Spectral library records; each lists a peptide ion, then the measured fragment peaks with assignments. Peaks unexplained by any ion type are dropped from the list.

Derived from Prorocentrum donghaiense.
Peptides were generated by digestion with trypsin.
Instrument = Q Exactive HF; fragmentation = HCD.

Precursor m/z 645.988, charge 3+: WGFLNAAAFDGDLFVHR
110.071	4 (Imm-H);
120.081	100 (Imm-F);
143.081	3 (int(AA));
158.093	3 (y1-17);
159.091	57 (Imm-W);
175.119	23 (y1);
186.086	10 (int(NA));
228.133	4 (int(LN));
244.108	26 (b2);
257.123	12 (int(NAA));
263.100	3 (int(FD));
299.170	4 (int(LNA));
312.177	15 (y2);
328.160	4 (int(NAAA));
391.175	11 (b3);
411.241	14 (y3);
558.315	18 (y4);
601.273	8 (b5-17);
671.397	22 (y5);
743.345	4 (b7-17);
786.413	3 (y6);
814.385	4 (b8-17);
843.443	21 (y7);
958.479	25 (y8);
1105.534	17 (y9);
1176.577	13 (y10);
1247.611	4 (y11)
Estimated probability: 0.99

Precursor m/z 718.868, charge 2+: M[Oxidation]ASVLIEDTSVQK
104.053	7 (Imm-M);
129.102	30 (y1-18);
130.086	8 (y1-17);
147.113	18 (y1);
155.081	17 (b2-64);
187.107	9 (int(SV));
191.085	70 (a2);
219.079	100 (b2);
228.133	7 (int(VQ));
242.112	7 (b3-64);
257.160	11 (y2-18);
258.143	15 (y2-17);
275.171	15 (y2);
288.100	33 (b3-18);
306.111	21 (b3);
387.169	27 (b4-18);
405.178	9 (b4);
461.272	11 (y4);
518.264	8 (b5);
562.320	16 (y5);
677.346	12 (y6);
806.388	28 (y7);
919.470	35 (y8);
1032.554	36 (y9);
1131.623	16 (y10);
1218.657	13 (y11)
Estimated probability: 0.99

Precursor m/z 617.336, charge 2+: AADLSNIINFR
115.087	39 (a2);
120.081	17 (Imm-F);
143.081	52 (b2);
159.076	5 (int(AD-28));
175.119	26 (y1);
183.112	7 (int(LS-18));
187.070	3 (int(AD));
201.123	51 (int(LS));
202.081	9 (int(SN));
228.134	3 (int(NI));
229.118	15 (int(DL));
258.108	100 (b3);
305.159	7 (y2-17);
315.167	11 (int(LSN));
322.184	14 (y2);
419.200	8 (y3-17);
436.229	25 (y3);
532.286	6 (y4-17);
549.313	51 (y4);
662.397	22 (y5);
776.437	34 (y6);
846.450	8 (y7-17);
863.471	83 (y7);
976.560	13 (y8);
1091.579	15 (y9)
Estimated probability: 0.90

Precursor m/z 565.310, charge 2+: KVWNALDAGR
101.107	9 (a1);
159.091	24 (Imm-W);
175.119	11 (y1);
228.170	9 (b2);
303.176	58 (y3);
418.203	7 (y4);
531.282	24 (y5);
602.320	24 (y6);
716.360	34 (y7);
902.448	100 (y8);
1001.504	30 (y9)
Estimated probability: 0.99

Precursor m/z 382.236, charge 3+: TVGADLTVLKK
101.071	43 (int(GA-28));
129.066	22 (int(GA));
129.102	61 (y1-18);
130.086	11 (y1-17);
147.112	21 (y1);
173.128	100 (a2);
201.123	24 (b2);
242.185	5 (int(LK));
244.092	14 (int(GAD));
275.207	11 (y2);
388.294	5 (y3);
487.356	10 (y4);
588.409	12 (y5);
701.491	4 (y6);
816.513	4 (y7)
Estimated probability: 0.99